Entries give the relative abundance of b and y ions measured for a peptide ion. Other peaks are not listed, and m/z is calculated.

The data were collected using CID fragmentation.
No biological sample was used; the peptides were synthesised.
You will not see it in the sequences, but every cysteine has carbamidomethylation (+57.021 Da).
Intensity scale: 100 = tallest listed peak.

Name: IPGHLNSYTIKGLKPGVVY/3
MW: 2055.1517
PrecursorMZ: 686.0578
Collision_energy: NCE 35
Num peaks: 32
281.150 10 y2+
405.224 10 b4+
480.797 26 y9++
492.251 3 b9++
518.309 6 b5+
534.292 23 y5+
537.340 10 y10++
587.863 23 y11++
612.840 6 b11++
632.352 13 b6+
641.351 23 b12++
662.387 13 y6+
669.395 10 y12++
697.893 23 b13++
712.911 3 y13++
719.383 3 b7+
761.941 29 b14++
769.932 23 y14++
775.471 10 y7+
826.475 23 y15++
832.493 100 y8+
838.978 3 b16++
882.447 13 b8+
888.512 45 b17++
895.004 16 y16++
923.515 81 y17++
938.046 64 b18++
960.588 19 y9+
972.041 32 y18++
983.495 23 b9+
1073.672 3 y10+
1096.579 39 b10+

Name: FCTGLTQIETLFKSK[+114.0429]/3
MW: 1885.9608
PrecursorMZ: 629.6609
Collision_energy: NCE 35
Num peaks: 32
261.156 19 y1+
308.106 27 b2+
312.179 3 y4++
348.188 42 y2+
368.721 7 y5++
409.154 11 b3+
419.245 10 y6++
466.175 8 b4+
476.283 43 y3+
483.766 11 y7++
540.308 12 y8++
579.260 36 b5+
604.338 25 y9++
623.351 88 y4+
654.862 11 y10++
680.307 8 b6+
711.404 15 y11++
736.435 38 y5+
739.914 21 y12++
770.397 5 b13++
790.438 100 y13++
808.366 34 b7+
813.913 34 b14++
837.483 71 y6+
870.453 26 y14++
921.450 14 b8+
966.525 23 y7+
1050.492 7 b9+
1079.609 3 y8+
1151.540 10 b10+
1264.624 4 b11+
1411.693 3 b12+

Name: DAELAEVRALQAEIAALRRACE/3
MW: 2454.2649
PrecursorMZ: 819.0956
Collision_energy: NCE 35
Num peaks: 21
316.114 30 b3+
429.198 20 b4+
530.290 100 y9++
535.229 20 y4+
598.817 20 b11++
629.278 10 b6+
630.330 20 y11++
694.359 10 y12++
750.901 20 y13++
755.399 20 b14++
786.420 80 y14++
790.918 10 b15++
804.414 20 y6+
884.447 30 b8+
914.005 20 y16++
955.484 10 b9+
961.029 40 b18++
1068.568 30 b10+
1070.586 10 y19++
1196.627 10 b11+
1396.707 60 b13+

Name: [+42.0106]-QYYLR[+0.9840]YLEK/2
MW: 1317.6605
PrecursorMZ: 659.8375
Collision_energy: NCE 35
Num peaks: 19
276.155 11 y2+
334.140 28 b2+
355.198 2 y5++
384.190 2 b5++
389.239 23 y3+
493.271 5 y7++
497.203 49 b3+
552.303 55 y4+
574.803 100 y8++
586.785 6 b8++
610.287 59 b4+
709.388 48 y5+
767.372 5 b5+
822.472 38 y6+
930.436 21 b6+
985.535 42 y7+
1043.520 33 b7+
1148.599 55 y8+
1172.562 36 b8+

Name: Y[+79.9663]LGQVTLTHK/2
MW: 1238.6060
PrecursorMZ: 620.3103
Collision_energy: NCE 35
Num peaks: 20
284.172 13 y2+
349.713 2 y6++
357.121 29 b2+
385.219 27 y3+
414.142 10 b3+
442.253 66 y8++
498.303 26 y4+
498.795 18 y9++
542.201 24 b4+
547.258 2 b9++
599.351 97 y5+
641.269 26 b5+
698.420 76 y6+
742.317 8 b6+
826.478 13 y7+
855.401 10 b7+
883.500 100 y8+
956.449 4 b8+
996.584 1 y9+
1093.508 13 b9+

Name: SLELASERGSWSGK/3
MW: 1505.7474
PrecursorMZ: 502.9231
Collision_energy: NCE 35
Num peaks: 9
201.123 9 b2+
330.166 3 b3+
443.250 3 b4+
453.725 1 y8++
497.241 10 y9++
532.760 9 y10++
589.302 20 y11++
621.299 1 y6+
653.823 100 y12++